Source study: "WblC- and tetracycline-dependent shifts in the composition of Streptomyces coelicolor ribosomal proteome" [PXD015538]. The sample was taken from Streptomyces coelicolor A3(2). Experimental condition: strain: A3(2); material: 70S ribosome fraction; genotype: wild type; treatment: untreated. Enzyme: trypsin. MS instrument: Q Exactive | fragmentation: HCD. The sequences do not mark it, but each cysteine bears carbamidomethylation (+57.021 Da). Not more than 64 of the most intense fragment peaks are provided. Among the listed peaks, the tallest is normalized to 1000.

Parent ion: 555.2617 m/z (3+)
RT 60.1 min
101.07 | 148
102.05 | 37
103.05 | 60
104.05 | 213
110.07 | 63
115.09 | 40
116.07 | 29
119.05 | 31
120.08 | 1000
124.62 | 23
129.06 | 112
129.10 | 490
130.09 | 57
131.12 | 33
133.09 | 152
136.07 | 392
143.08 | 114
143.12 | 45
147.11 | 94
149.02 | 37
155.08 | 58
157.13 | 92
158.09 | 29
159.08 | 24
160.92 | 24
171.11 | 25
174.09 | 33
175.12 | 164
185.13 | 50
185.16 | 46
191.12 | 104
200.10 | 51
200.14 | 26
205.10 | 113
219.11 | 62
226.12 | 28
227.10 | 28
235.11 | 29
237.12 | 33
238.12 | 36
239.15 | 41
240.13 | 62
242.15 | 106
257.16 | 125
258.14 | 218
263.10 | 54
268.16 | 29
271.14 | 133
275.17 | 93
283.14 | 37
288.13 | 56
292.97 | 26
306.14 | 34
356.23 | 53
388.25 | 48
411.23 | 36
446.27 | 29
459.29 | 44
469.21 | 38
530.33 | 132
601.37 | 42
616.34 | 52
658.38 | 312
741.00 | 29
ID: FGTYFDGSMGAAALQK, probability 99%
Calculated monoisotopic mass: 1662.7712 Da; Intensity explained: 74%; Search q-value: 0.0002; Residues the ladder does not order: F1-G2, F5-M9
Explained peaks:
101.07 | 148 "Imm-Q"
102.05 | 37 "n/a"
103.05 | 60 "n/a"
104.05 | 213 "Imm-M"
110.07 | 63 "n/a"
115.09 | 40 "int. AA-CO"
116.07 | 29 "n/a"
119.05 | 31 "n/a"
120.08 | 1000 "Imm-F"
124.62 | 23 "n/a"
129.06 | 112 "int. GA"
129.10 | 490 "y1-H2O"
130.09 | 57 "y1-NH3"
131.12 | 33 "n/a"
133.09 | 152 "n/a"
136.07 | 392 "Imm-Y"
143.08 | 114 "int. AA"
143.12 | 45 "n/a"
147.11 | 94 "y1"
149.02 | 37 "n/a"
155.08 | 58 "n/a"
157.13 | 92 "int. AL-CO"
158.09 | 29 "n/a"
159.08 | 24 "int. GT"
160.92 | 24 "n/a"
171.11 | 25 "n/a"
174.09 | 33 "n/a"
175.12 | 164 "n/a"
185.13 | 50 "int. AL"
185.16 | 46 "n/a"
191.12 | 104 "n/a"
200.10 | 51 "int. GAA"
200.14 | 26 "n/a"
205.10 | 113 "b2"
219.11 | 62 "n/a"
226.12 | 28 "n/a"
227.10 | 28 "n/a"
235.11 | 29 "int. FD-CO"
237.12 | 33 "n/a"
238.12 | 36 "n/a"
239.15 | 41 "n/a"
240.13 | 62 "n/a"
242.15 | 106 "int. LQ"
257.16 | 125 "y2-H2O"
258.14 | 218 "y2-NH3"
263.10 | 54 "int. FD"
268.16 | 29 "n/a"
271.14 | 133 "int. GAAA"
275.17 | 93 "y2"
283.14 | 37 "n/a"
288.13 | 56 "b3-H2O"
292.97 | 26 "n/a"
306.14 | 34 "b3"
356.23 | 53 "n/a"
388.25 | 48 "y3"
411.23 | 36 "n/a"
446.27 | 29 "n/a"
459.29 | 44 "y4"
469.21 | 38 "b4"
530.33 | 132 "y5"
601.37 | 42 "y6"
616.34 | 52 "n/a"
658.38 | 312 "y7"
741.00 | 29 "n/a"